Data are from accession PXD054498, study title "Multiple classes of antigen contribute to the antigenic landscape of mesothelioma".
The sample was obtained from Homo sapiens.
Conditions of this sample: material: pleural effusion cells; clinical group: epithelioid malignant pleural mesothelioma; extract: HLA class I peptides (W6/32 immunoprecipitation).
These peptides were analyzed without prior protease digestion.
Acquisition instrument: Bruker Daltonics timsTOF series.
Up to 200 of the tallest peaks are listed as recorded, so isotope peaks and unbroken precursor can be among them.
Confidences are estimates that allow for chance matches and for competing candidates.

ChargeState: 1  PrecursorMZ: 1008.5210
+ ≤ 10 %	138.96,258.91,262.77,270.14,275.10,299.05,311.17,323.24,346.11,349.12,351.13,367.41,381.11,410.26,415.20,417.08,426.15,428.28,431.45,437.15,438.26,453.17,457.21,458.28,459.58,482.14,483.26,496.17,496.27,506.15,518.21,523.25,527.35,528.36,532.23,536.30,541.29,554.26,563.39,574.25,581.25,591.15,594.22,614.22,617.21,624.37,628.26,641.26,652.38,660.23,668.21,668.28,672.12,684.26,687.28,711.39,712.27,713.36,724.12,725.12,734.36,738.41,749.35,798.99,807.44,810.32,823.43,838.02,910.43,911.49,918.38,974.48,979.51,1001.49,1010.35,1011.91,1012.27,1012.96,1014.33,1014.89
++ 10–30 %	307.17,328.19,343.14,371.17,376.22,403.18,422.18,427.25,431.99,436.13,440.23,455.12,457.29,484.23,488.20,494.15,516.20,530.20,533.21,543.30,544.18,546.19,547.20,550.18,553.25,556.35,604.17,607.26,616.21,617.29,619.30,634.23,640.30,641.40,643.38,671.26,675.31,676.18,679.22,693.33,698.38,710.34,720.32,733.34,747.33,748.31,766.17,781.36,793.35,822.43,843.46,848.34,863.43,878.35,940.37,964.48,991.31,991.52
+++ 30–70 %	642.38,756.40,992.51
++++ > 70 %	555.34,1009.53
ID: KVLDVSNSF
Match confidence: 0.99
Monoisotopic mass: 1007.5288 Da; Matched intensity: 24%; Source protein: 26S proteasome non-ATPase regulatory subunit 7 (PSMD7, P51665); Protein positions: 46-54; Taxon: Homo sapiens; Order not shown by the fragments: K1-V2
Labelled peaks:
| m/z | ion |
|---|---|
| 328.19 | internal-VLD |
| 427.25 | internal-VLDV |
| 437.15 | y4-NH3 |
| 438.26 | b4-H2O |
| 527.35 | a5 |
| 528.36 | a5 M+1 |
| 553.25 | y5 |
| 554.26 | y5 M+1 |
| 555.34 | b5 |
| 556.35 | b5 M+1 |
| 624.37 | b6-H2O |
| 642.38 | b6 |
| 643.38 | b6 M+1 |
| 668.28 | y6 |
| 738.41 | b7-H2O |
| 756.40 | b7 |
| 781.36 | y7 |
| 843.46 | b8 |
| 863.43 | y8-NH3 |
| 991.52 | parent-NH3 |